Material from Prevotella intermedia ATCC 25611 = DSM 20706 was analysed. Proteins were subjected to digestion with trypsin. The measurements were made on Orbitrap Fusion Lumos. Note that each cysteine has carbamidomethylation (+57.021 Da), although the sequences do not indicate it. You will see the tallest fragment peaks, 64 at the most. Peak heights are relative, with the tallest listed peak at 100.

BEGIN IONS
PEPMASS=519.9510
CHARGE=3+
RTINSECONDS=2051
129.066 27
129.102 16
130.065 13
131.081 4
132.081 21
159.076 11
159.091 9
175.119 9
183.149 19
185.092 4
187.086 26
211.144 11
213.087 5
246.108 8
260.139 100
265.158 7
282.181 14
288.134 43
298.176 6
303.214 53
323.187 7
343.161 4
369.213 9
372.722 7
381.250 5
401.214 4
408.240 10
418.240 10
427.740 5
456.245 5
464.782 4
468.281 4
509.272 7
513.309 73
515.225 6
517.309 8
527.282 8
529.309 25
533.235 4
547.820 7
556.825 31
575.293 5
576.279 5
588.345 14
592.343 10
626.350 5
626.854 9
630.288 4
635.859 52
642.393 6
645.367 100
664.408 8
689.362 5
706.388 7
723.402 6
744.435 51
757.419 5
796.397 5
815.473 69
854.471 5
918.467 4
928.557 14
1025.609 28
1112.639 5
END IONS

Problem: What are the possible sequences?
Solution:
- TWSASPIAVGAVDKR	almost certain, 99%

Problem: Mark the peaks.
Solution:
m/z 129.066: GA internal
m/z 131.081: SA-CO internal
m/z 159.076: SA internal
m/z 159.091: imm(W)
m/z 175.119: y1
m/z 183.149: PI-CO internal
m/z 185.092: SP internal
m/z 211.144: PI internal
m/z 246.108: SAS internal
m/z 260.139: a2
m/z 282.181: PIA internal
m/z 288.134: b2
m/z 298.176: SPI internal
m/z 303.214: y2
m/z 323.187: y6²⁺
m/z 343.161: SASP internal
m/z 369.213: ASPI internal
m/z 372.722: y7²⁺
m/z 381.250: PIAV internal
m/z 401.214: y3-NH3
m/z 408.240: y8²⁺
m/z 418.240: y3
m/z 464.782: y9²⁺
m/z 513.309: y10²⁺
m/z 515.225: b5-H2O
m/z 517.309: y4
m/z 533.235: b5
m/z 547.820: y11-H2O²⁺
m/z 556.825: y11²⁺
m/z 588.345: y5
m/z 592.343: y12²⁺
m/z 626.854: y13-H2O²⁺
m/z 630.288: b6
m/z 635.859: y13²⁺
m/z 645.367: y6
m/z 744.435: y7
m/z 796.397: b8-H2O
m/z 815.473: y8
m/z 928.557: y9
m/z 1025.609: y10
m/z 1112.639: y11
Looks chimeric with: QIHVDLPDLPERK, charge 3, m/z 520.62; its peaks: y4 529.309, y5 642.393, b6 706.388, y6 757.419, y7 854.471, b8 918.467